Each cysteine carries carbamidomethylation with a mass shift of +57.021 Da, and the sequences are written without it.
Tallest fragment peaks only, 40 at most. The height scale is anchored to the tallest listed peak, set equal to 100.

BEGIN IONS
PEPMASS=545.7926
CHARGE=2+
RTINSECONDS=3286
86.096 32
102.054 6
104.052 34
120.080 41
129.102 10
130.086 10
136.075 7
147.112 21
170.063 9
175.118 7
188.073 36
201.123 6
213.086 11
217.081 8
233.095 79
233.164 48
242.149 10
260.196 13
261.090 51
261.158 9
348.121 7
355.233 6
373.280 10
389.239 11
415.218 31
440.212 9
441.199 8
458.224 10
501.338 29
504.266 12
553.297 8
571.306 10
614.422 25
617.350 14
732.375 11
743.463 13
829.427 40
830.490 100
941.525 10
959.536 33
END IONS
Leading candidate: MESELGALIK - 99%
PTMs: none
Calculated mass: 1089.5740 Da
Precursor mass error: -3.1 ppm
Matched intensity: 60%
Backbone bonds with an ion: 8 of 9
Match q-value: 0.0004
Protein match: A-type ATP synthase subunit A (atpA, Q6LYE7)
Position in protein: 577-586
Fragment matches:
immonium L/I	86.096
immonium E	102.054
immonium M	104.052
y1-H2O	129.102
y1-NH3	130.086
y1	147.112
ES internal	217.081
a2	233.095
LGA internal	242.149
y2	260.196
b2	261.090
b3	348.121
LGAL internal	355.233
y3	373.280
y5	501.338
y6	614.422
y7	743.463
y8	830.490
y9-H2O	941.525
y9	959.536

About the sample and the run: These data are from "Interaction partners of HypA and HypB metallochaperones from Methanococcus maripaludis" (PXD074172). Sampled organism(s): Methanococcus maripaludis. Sample details: material: Strep-Tactin affinity-purified protein complexes. The digestion used trypsin. Spectra from Orbitrap Fusion Lumos.